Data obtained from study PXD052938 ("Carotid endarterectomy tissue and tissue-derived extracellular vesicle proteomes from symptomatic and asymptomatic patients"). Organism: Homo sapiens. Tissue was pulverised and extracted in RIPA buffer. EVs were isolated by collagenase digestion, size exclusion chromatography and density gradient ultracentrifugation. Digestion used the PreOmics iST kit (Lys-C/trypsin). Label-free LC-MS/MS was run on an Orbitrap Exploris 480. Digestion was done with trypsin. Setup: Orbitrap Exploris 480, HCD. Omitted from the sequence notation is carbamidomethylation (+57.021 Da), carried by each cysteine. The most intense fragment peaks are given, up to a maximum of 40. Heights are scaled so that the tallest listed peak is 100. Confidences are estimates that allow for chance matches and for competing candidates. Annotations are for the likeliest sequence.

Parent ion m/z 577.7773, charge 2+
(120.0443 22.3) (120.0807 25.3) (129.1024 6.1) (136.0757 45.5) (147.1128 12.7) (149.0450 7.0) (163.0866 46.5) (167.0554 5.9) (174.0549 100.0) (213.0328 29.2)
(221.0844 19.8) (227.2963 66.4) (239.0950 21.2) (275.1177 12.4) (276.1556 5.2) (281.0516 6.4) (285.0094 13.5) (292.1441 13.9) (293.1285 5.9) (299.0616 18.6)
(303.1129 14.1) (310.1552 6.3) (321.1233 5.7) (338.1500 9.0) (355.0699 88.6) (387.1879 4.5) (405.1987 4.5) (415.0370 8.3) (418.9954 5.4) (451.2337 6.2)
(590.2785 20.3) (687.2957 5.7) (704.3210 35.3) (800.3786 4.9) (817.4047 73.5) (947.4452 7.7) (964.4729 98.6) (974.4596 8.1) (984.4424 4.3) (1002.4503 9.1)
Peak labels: 147.11 y1 | 276.16 y2 | 405.20 y3 | 590.28 y5 | 704.32 y6 | 817.40 y7 | 964.47 y8 | 338.15 b2 | 451.23 b3 | 129.10 y1-H2O | 387.19 y3-H2O | 687.30 y6-NH3 | 800.38 y7-NH3 | 947.45 y8-NH3 | 163.09 a1 | 310.16 a2 | 120.08 imm. F
What it could be:
* W(kyn)FLNGQEEK | fairly confident
Molecular formula: C52H75N13O17
Precursor mass error: -0.3 ppm
Matched intensity: 41%
From protein: HLA class II histocompatibility antigen, DRB1 beta chain (HLA-DRB1, P01911)
Organism: Homo sapiens
Residues the ladder does not order: G5-Q6